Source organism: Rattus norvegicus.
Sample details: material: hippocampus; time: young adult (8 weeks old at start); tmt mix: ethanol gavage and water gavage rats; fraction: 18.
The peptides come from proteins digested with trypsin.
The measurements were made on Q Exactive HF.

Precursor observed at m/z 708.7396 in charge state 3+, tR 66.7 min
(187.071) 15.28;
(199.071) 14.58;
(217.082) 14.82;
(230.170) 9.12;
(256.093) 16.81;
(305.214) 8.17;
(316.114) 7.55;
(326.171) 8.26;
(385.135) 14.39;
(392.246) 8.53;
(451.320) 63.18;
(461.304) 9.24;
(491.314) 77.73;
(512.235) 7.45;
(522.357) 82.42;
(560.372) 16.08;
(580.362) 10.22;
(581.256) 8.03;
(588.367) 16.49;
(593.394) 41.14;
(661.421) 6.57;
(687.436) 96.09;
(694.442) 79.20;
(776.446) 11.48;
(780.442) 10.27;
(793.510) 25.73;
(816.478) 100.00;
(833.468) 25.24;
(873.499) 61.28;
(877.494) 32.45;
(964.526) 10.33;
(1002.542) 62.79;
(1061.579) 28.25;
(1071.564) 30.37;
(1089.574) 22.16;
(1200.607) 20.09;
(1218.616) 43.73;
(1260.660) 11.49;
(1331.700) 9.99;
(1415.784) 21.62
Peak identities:
y1 451.320
y2 522.357
y3 593.394
y4 694.442
y5 793.510
b1 392.246
b2 491.314
b3 588.367
b4 687.436
b5 816.478
b6 873.499
b7 1002.542
b8 1089.574
b9 1218.616
b10 1331.700
b8-H2O 1071.564
b9-H2O 1200.607
a3 560.372
a8 1061.579
internal EG 187.071
internal ES-H2O 199.071
internal ES 217.082
internal EGE 316.114
internal PVE 326.171
internal PVEGE 512.235
cleaved tag 305.214
Candidates:
* [TMTpro]-SVPVEGESELVTAAK[TMTpro] - secure, 99%
PTMs: a TMTpro tag on the N-terminus and a TMTpro tag on K15; Molecular formula: C81[13C]14H160N18[15N]4O31; Calculated monoisotopic mass: 2123.1971 Da; Mass error: -0.1 ppm; Share of listed intensity explained: 83%; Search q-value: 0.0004; Protein: General vesicular transport factor p115 (Uso1, P41542); Taxon: Rattus norvegicus; Measured neutral mass: 2123.197 Da; Order not fixed by the main ion series: none